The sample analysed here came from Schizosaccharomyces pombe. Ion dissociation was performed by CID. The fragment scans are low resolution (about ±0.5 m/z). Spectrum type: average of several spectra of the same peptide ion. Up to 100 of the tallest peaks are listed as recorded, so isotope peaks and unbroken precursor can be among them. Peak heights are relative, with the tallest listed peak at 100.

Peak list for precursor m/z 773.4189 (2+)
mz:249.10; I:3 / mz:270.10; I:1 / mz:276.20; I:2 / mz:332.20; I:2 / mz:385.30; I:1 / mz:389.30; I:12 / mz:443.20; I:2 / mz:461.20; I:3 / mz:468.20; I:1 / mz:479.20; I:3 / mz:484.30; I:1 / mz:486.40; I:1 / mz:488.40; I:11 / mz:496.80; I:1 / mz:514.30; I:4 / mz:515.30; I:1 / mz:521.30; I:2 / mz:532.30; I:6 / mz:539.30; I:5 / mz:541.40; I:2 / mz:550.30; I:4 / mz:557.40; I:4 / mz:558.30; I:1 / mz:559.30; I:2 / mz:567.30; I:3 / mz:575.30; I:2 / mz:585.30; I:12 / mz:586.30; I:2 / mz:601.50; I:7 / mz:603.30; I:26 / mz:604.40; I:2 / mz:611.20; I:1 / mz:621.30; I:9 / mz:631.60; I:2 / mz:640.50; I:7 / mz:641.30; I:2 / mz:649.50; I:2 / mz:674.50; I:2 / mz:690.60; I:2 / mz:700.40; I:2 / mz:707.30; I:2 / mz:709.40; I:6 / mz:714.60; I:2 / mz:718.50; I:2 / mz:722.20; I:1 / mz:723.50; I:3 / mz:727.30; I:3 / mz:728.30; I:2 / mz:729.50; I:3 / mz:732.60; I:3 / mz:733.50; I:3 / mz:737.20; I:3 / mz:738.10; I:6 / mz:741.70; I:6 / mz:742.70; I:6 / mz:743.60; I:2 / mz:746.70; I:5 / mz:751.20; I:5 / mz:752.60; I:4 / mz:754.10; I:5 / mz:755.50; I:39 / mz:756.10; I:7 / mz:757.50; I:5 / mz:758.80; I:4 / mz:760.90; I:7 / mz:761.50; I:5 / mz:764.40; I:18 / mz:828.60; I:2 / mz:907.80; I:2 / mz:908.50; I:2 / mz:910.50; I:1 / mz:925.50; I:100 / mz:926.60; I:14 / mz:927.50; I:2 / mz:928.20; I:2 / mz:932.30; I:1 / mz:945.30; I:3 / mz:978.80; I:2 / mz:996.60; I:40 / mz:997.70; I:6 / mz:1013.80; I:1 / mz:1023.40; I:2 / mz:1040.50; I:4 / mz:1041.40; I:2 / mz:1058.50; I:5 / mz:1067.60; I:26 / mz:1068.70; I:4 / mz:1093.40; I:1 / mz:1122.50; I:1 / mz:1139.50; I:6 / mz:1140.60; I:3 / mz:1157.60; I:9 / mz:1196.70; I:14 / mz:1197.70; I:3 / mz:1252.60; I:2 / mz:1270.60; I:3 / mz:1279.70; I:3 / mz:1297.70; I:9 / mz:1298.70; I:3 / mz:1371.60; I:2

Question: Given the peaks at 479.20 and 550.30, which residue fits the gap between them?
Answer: That is a gap of 71.10, so it matches alanine (A) (residue mass 71.04).

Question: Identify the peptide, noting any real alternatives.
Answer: {"M[Oxidation]TTEAAPNLLVLTR": "99%"}

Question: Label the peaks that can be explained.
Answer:
249.10 b2+
276.20 y2+
389.30 y3+
461.20 b4-H2O+
479.20 b4+
488.40 y4+
532.30 b5-H2O+
550.30 b5+
601.50 y5+
603.30 b6-H2O+
604.40 b6-H2O+ M+1
621.30 b6+
714.60 y6+
764.40 precursor-H2O++
828.60 y7+
925.50 y8+
926.60 y8+ M+1
996.60 y9+
997.70 y9+ M+1
1040.50 b10-H2O+
1058.50 b10+
1067.60 y10+
1068.70 y10+ M+1
1139.50 b11-H2O+
1157.60 b11+
1196.70 y11+
1197.70 y11+ M+1
1270.60 b12+
1279.70 y12-H2O+
1297.70 y12+
1298.70 y12+ M+1

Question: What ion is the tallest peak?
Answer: At m/z 925.50 the ion is y8+, which denotes the last 8 residues (PNLLVLTR), charge 1+.

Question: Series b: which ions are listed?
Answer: b2, b4, b5, b6, b10, b11 and b12.